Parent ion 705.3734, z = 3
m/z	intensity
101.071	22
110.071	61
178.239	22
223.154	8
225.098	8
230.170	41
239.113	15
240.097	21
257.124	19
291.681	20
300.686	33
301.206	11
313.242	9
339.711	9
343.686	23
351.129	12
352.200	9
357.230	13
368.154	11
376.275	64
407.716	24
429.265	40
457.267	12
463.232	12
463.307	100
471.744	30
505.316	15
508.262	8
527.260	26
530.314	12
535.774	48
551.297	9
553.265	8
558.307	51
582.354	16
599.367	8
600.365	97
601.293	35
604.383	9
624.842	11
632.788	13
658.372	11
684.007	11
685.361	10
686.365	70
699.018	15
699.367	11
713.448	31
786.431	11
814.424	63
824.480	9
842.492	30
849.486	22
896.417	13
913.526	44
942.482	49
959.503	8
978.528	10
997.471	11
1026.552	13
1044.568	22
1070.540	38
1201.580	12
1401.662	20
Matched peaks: 101.071 imm. Q, 110.071 imm. H, 223.154 y2-H2O 2+, 225.098 int. HS, 230.170 whole tag, 257.124 int. QQ, 291.681 y3-H2O 2+, 300.686 y3 2+, 301.206 b1, 357.230 y4 2+, 376.275 y1, 429.265 b2, 457.267 y6 2+, 463.307 y2, 530.314 a3, 558.307 b3, 582.354 y3-H2O, 600.365 y3, 658.372 a4, 686.365 b4, 699.367 prec-H2O 3+, 713.448 y4, 786.431 a5, 814.424 b5, 824.480 y5-H2O, 842.492 y5, 913.526 y6, 942.482 b6, 1026.552 y7-H2O, 1044.568 y7, 1070.540 b7, 1201.580 b8, 1401.662 b10
Call: (+229.16)-AQEQQQQMAELHSK(+229.16) (high, 99%)
Calculated monoisotopic mass: 2113.0992 Da
Bond coverage: 13 of 13
Source protein: Ribosome receptor lysine/proline rich domain-containing protein (RRBP1, A0ABI7VW53)
Protein's organism: Felis catus
Measured neutral mass: 2113.098 Da
Residues the ladder does not order: none

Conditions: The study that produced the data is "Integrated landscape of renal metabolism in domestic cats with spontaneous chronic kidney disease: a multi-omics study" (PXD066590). The sample material stems from Felis catus. Recorded for this sample: material: kidney cortex. Peptides were produced with trypsin as the protease. Instrument = Orbitrap Fusion Lumos.